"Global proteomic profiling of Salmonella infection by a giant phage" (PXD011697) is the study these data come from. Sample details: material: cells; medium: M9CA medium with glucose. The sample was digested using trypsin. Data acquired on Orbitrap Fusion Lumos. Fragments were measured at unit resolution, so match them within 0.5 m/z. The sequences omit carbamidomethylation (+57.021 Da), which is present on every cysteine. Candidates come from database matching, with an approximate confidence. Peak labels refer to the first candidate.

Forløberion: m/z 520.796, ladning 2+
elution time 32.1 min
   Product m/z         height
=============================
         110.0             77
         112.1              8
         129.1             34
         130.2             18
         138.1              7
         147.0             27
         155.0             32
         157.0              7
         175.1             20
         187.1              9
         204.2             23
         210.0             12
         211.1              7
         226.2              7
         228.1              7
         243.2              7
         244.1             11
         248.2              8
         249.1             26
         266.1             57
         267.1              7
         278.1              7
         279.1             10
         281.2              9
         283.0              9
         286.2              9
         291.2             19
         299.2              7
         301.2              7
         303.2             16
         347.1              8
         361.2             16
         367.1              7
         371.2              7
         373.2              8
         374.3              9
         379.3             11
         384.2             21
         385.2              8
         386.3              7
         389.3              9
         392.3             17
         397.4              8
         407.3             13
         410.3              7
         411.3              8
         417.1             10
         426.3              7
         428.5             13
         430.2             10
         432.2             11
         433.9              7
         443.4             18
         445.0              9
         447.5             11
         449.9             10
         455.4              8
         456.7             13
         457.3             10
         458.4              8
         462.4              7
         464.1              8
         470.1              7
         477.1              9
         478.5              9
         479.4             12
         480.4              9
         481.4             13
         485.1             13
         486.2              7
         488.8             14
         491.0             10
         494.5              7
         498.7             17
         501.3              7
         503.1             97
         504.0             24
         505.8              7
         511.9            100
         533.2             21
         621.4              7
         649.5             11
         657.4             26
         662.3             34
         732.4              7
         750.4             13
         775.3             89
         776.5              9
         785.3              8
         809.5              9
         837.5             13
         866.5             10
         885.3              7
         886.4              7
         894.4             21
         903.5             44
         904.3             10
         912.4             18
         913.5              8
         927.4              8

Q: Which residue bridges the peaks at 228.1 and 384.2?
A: It works out to 156.1, which fits arginine (R) (residue mass 156.1).

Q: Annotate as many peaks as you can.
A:
147.0,y1+
204.2,y2+
291.2,y3+
392.3,y4+
657.4,y7+
407.3,y8++
927.4,y9+
228.1,b2+
384.2,b3+
481.4,b4+
649.5,b6+
750.4,b7+
837.5,b8+
894.4,b9+
129.1,y1-H2O+
187.1,y2-NH3+
210.0,b2-H2O+
367.1,b3-NH3+
732.4,b7-H2O+
621.4,a6+
511.9,prec-H2O++
385.2,b3+ M+1

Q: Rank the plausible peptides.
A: LNRPPATSGK (confidence 0.99)

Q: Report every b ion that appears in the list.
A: b2, b3, b4, b6, b7, b8 and b9.

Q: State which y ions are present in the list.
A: y1, y2, y3, y4, y7, y8 and y9.

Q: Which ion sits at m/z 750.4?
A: m/z 750.4 is labelled b7+, which refers to the first 7 residues (LNRPPAT), charge 1+.

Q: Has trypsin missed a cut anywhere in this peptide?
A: No, none.